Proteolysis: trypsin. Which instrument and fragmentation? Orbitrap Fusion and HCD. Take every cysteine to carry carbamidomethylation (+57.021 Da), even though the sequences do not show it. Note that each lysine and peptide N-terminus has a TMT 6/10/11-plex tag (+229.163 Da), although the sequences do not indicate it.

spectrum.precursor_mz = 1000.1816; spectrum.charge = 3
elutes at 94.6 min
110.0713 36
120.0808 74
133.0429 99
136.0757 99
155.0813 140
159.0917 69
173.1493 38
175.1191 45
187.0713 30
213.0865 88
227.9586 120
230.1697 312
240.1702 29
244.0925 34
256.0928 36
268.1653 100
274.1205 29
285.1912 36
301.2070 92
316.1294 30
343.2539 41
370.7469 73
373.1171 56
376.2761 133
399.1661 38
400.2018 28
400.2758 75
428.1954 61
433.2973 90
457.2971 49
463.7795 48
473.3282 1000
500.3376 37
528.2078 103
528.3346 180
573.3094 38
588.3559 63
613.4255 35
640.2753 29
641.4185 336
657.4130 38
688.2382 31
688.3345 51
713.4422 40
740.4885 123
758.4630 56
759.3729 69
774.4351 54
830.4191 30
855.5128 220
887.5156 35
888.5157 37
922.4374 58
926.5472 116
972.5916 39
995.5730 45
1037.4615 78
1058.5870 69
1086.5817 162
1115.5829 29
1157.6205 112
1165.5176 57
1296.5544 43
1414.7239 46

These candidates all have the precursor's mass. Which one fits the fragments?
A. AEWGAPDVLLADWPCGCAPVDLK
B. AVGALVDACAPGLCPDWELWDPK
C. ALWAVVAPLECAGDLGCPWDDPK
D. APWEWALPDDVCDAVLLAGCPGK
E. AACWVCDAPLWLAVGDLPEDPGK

Answer B: AVGALVDACAPGLCPDWELWDPK. Count the b and y ions that match: 2 for A, 16 for B, 4 for C, 3 for D and 3 for E.

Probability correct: 99%
Fragment matches: 133.0429 is Imm-C(cam); 155.0813 is int(PG); 159.0917 is Imm-W; 187.0713 is int(DA); 213.0865 is int(PD); 230.1697 is whole tag; 268.1653 is int(PGL); 274.1205 is int(LC); 301.2070 is b1; 316.1294 is int(WE); 373.1171 is int(CPD); 376.2761 is y1; 399.1661 is int(PDW); 400.2758 is b2; 428.1954 is int(PGLC); 457.2971 is b3; 473.3282 is y2; 500.3376 is a4; 528.2078 is int(PDWE); 528.3346 is b4; 588.3559 is y3; 613.4255 is a5; 640.2753 is int(PGLCPD); 641.4185 is b5; 740.4885 is b6; 774.4351 is y4; 855.5128 is b7; 887.5156 is y5; 888.5157 is y5+i; 926.5472 is b8; 1058.5870 is a9; 1086.5817 is b9; 1157.6205 is b10; 1414.7239 is y9